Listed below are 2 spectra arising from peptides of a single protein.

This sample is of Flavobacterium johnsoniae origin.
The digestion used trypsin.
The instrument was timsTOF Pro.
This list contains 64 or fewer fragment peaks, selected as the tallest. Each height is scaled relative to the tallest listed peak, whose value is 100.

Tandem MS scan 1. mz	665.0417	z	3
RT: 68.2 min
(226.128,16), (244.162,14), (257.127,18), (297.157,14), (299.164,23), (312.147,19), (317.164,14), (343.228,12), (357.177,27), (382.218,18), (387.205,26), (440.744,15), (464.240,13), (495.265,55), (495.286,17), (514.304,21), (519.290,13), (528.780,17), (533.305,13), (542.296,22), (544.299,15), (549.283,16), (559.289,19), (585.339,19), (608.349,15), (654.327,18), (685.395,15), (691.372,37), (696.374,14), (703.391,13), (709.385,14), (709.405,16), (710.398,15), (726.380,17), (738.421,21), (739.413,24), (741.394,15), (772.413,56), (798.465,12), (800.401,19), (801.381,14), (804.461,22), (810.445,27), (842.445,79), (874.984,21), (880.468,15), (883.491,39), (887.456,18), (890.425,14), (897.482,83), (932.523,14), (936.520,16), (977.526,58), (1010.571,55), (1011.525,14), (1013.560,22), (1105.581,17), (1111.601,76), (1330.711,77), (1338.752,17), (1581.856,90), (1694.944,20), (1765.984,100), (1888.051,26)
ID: NIAITAANLTISTTINHPK
Estimated probability: 0.99
Alternative assignments: none in contention
Fragment matches:
244.162 → y2
495.265 → y4
608.349 → y5
709.405 → y6
810.445 → y7
897.482 → y8
1010.571 → y9
1111.601 → y10
1338.752 → y12
1581.856 → y15
1694.944 → y16
1765.984 → y17
883.491 → y17^2+
880.468 → y8-NH3
696.374 → y13-H2O^2+
874.984 → y17-NH3^2+
495.286 → b5-H2O

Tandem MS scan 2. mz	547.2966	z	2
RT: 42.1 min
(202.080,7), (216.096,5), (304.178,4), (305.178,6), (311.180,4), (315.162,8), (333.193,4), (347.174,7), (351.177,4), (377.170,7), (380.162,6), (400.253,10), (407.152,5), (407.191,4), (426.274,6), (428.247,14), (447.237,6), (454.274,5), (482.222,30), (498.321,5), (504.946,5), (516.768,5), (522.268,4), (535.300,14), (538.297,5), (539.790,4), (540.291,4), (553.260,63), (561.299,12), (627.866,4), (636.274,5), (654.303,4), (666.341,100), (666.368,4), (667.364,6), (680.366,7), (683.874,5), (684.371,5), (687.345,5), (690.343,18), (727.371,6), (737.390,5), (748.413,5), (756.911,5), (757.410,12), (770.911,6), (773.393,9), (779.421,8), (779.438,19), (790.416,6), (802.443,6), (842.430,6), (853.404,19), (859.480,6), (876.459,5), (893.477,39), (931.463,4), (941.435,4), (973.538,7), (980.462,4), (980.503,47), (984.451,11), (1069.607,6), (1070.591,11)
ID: ISNLIAGDYK
Estimated probability: 0.99
Alternative assignments: none in contention
Fragment matches:
482.222 → y4
553.260 → y5
666.341 → y6
779.438 → y7
893.477 → y8
447.237 → y8^2+
980.503 → y9
315.162 → b3
428.247 → b4
407.191 → y3-H2O
876.459 → y8-NH3
400.253 → a4
538.297 → precursor-H2O^2+
202.080 → int SN
407.152 → int AGDY

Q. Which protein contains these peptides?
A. SprB (sprB, A1E5U5).